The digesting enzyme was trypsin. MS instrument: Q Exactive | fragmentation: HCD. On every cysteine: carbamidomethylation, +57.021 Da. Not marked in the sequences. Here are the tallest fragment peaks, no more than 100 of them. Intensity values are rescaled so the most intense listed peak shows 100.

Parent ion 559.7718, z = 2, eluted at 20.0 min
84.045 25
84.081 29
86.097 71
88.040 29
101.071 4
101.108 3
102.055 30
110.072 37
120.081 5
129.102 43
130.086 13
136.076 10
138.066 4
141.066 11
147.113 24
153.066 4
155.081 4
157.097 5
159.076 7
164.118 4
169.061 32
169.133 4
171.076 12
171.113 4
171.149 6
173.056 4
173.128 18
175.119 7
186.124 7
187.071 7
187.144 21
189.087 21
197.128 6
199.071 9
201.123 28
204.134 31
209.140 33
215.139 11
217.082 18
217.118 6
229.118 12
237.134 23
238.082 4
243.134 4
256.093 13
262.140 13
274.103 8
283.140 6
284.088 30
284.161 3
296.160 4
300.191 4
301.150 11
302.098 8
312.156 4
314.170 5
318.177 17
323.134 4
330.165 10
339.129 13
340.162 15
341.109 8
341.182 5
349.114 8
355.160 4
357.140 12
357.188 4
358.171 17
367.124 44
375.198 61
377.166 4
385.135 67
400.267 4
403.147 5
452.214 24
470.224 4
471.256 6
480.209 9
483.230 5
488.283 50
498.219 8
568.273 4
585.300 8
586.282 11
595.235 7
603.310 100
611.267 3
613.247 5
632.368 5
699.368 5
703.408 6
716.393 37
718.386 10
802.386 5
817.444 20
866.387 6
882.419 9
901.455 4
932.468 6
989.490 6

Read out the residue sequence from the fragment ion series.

The precursor ion (m/z 559.7718, charge 2+) has a neutral mass of 1117.529 Da.

y ladder, starting at 19.018 for water plus a proton, read from the C-terminus:
y1 147.113: +128.095 = K
y2 204.134: +57.021 = G
y3 318.177: +114.043 = N
y4 375.198: +57.021 = G
y5 488.283: +113.085 = L/I
y6 603.310: +115.027 = D
y7 716.393: +113.083 = L/I
y8 817.444: +101.051 = T
y9 932.468: +115.024 = D
y10 989.490: +57.022 = G
Remaining mass between the last y ion and MH+: 129.05 = E

In the b series, reading runs from the N-terminus and begins at a proton (1.007):
b? 187.071: +186.064 = a gap that may be W, or A + D, or E + G (this step gives no order)
b? 302.098: +115.027 = D
b? 403.147: +101.049 = T

Matched peptide: EGDTLDLGNGK. Calculated mass: 1117.525 Da. Caveat: nothing in these steps tells L from I.

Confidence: confident, 99%
Peaks accounted for: 147.113 y1+, 204.134 y2+, 318.177 y3+, 375.198 y4+, 488.283 y5+, 603.310 y6+, 716.393 y7+, 817.444 y8+, 932.468 y9+, 989.490 y10+, 187.071 b2+, 302.098 b3+, 403.147 b4+, 129.102 y1-H2O+, 130.086 y1-NH3+, 186.124 y2-H2O+, 301.150 y3-NH3+, 357.188 y4-H2O+, 358.171 y4-NH3+, 471.256 y5-NH3+, 585.300 y6-H2O+, 586.282 y6-NH3+, 699.368 y7-NH3+, 169.061 b2-H2O+, 284.088 b3-H2O+, 385.135 b4-H2O+, 498.219 b5-H2O+, 613.247 b6-H2O+, 102.055 a1+, 159.076 a2+, 274.103 a3+, 171.113 int(LG), 173.056 int(GD), 187.144 int(TL-CO), 189.087 int(DT-CO), 197.128 int(TL-H2O), 199.071 int(DT-H2O), 201.123 int(LD-CO), 215.139 int(TL), 217.082 int(DT), 229.118 int(LD), 312.156 int(DTL-H2O), 330.165 int(DTL), 84.045 imm E-H2O, 84.081 imm K-NH3, 86.097 imm L/I, 88.040 imm D, 101.108 imm K